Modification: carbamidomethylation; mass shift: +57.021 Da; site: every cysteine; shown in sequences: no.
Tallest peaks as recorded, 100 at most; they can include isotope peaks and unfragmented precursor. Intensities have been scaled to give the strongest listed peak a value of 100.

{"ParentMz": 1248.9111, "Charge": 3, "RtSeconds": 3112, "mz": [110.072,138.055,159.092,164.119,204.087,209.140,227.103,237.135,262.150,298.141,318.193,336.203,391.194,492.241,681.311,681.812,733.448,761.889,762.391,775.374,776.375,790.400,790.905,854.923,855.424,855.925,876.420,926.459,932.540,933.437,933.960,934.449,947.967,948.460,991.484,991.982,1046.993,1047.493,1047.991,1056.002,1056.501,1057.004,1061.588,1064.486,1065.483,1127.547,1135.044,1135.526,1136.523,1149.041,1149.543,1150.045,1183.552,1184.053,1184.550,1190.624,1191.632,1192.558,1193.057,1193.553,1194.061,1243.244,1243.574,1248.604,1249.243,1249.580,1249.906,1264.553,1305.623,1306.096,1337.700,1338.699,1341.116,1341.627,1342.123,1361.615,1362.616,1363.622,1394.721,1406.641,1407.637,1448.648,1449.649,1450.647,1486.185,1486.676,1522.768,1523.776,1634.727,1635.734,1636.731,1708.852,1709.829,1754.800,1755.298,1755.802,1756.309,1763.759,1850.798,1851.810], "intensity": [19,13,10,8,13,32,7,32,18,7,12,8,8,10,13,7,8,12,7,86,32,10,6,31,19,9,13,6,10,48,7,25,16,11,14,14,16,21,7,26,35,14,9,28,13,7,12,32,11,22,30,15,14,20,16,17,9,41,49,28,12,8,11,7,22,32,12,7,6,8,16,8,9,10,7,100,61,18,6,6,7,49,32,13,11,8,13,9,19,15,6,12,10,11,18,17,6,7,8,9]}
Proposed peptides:
1. HVVQLRAQEEFGQGEWSEWSPEAMGTPWTESR [99%]
Modified residues: none
Molecular formula: C165H238N46O53S
Calculated monoisotopic mass: 3743.7063 Da
Cleavages seen: 25 of 31
From protein: Interleukin-6 receptor subunit alpha (IL6R, P08887)
Position in protein: 288-319
Species: Homo sapiens
Ion assignments: 262.150 -> y2 +SR; 391.194 -> y3 +E; 492.241 -> y4 +T; 775.374 -> y6 +PW; 876.420 -> y7 +T; 933.437 -> y8 +G; 1064.486 -> y9 +M; 1135.526 -> y10 +A; 1264.553 -> y11 +E; 1361.615 -> y12 +P; 681.311 -> y12^2; 1448.648 -> y13 +S; 1634.727 -> y14 +W; 1763.759 -> y15 +E; 1850.798 -> y16 +S; 1754.800 -> y30^2; 237.135 -> b2 +HV; 336.203 -> b3 +V; 733.448 -> b6 +QLR; 932.540 -> b8 +AQ; 1061.588 -> b9 +E; 1190.624 -> b10 +E; 1337.700 -> b11 +F; 1394.721 -> b12 +G; 1522.768 -> b13 +Q; 761.889 -> b13^2; 790.400 -> b14^2 +G; 1708.852 -> b15 +E; 854.923 -> b15^2; 947.967 -> b16^2 +W; 991.484 -> b17^2 +S; 1056.002 -> b18^2 +E; 1149.041 -> b19^2 +W; 1192.558 -> b20^2 +S; 1341.116 -> b23^2 +PEA; 1406.641 -> b24^2 +M; 318.193 -> b3-H2O; 1046.993 -> b18-H2O^2; 1183.552 -> b20-H2O^2; 209.140 -> a2; 227.103 -> int(PE); 298.141 -> int(PEA); 110.072 -> Imm-H; 159.092 -> Imm-W; 681.812 -> y12^2 iso1; 762.391 -> b13^2 iso1; 776.375 -> y6 iso1; 790.905 -> b14^2 iso1; 855.424 -> b15^2 iso1; 855.925 -> b15^2 iso2; 934.449 -> y8 iso1; 991.982 -> b17^2 iso1; 1047.493 -> b18-H2O^2 iso1; 1047.991 -> b18-H2O^2 iso2; 1056.501 -> b18^2 iso1; 1057.004 -> b18^2 iso2; 1065.483 -> y9 iso1; 1136.523 -> y10 iso1; 1149.543 -> b19^2 iso1; 1150.045 -> b19^2 iso2; 1184.053 -> b20-H2O^2 iso1; 1184.550 -> b20-H2O^2 iso2; 1191.632 -> b10 iso1; 1193.057 -> b20^2 iso1; 1193.553 -> b20^2 iso2; 1194.061 -> b20^2 iso3; 1338.699 -> b11 iso1; 1341.627 -> b23^2 iso1; 1342.123 -> b23^2 iso2; 1362.616 -> y12 iso1; 1363.622 -> y12 iso2; 1449.649 -> y13 iso1; 1450.647 -> y13 iso2; 1523.776 -> b13 iso1; 1635.734 -> y14 iso1; 1636.731 -> y14 iso2; 1755.298 -> y30^2 iso1; 1755.802 -> y30^2 iso2; 1756.309 -> y30^2 iso3; 1851.810 -> y16 iso1

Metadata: This one is from Homo sapiens. Cleavage enzyme: trypsin. Fragment ions were generated by HCD.